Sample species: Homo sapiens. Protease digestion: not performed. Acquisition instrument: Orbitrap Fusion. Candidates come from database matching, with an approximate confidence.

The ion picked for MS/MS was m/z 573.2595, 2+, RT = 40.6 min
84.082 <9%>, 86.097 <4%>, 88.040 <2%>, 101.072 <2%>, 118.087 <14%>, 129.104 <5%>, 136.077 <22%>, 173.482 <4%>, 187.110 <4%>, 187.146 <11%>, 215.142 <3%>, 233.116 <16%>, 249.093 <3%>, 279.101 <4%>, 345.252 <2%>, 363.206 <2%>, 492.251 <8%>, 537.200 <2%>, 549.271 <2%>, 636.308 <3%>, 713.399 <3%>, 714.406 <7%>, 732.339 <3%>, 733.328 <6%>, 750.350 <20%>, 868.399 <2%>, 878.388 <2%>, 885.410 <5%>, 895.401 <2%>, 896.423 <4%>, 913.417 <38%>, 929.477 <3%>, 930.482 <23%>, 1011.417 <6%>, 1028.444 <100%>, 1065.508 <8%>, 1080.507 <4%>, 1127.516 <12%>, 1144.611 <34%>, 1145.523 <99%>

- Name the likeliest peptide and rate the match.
  KSFEGSNYDV
Confidence in the match: almost certain, 99%
Competing matches: none close

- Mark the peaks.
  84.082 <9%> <K-NH3 immonium>, 86.097 <4%> <none>, 88.040 <2%> <D immonium>, 101.072 <2%> <none>, 118.087 <14%> <y1>, 129.104 <5%> <none>, 136.077 <22%> <Y immonium>, 173.482 <4%> <none>, 187.110 <4%> <none>, 187.146 <11%> <none>, 215.142 <3%> <none>, 233.116 <16%> <y2>, 249.093 <3%> <none>, 279.101 <4%> <int(YD)>, 345.252 <2%> <none>, 363.206 <2%> <b3>, 492.251 <8%> <b4>, 537.200 <2%> <none>, 549.271 <2%> <b5>, 636.308 <3%> <b6>, 713.399 <3%> <none>, 714.406 <7%> <none>, 732.339 <3%> <b7-H2O>, 733.328 <6%> <b7-NH3>, 750.350 <20%> <b7>, 868.399 <2%> <none>, 878.388 <2%> <none>, 885.410 <5%> <none>, 895.401 <2%> <b8-H2O>, 896.423 <4%> <none>, 913.417 <38%> <b8>, 929.477 <3%> <none>, 930.482 <23%> <none>, 1011.417 <6%> <b9-NH3>, 1028.444 <100%> <b9>, 1065.508 <8%> <none>, 1080.507 <4%> <none>, 1127.516 <12%> <none>, 1144.611 <34%> <none>, 1145.523 <99%> <precursor>

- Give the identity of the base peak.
  m/z 1028.444 = b9; the first 9 residues (KSFEGSNYD), charge 1+.

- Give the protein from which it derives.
  HEAT repeat-containing protein 5A (HEATR5A, Q86XA9), residues 219 to 228.

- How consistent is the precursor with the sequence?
  With a calculated m/z of 573.2591, the error comes to +0.7 ppm.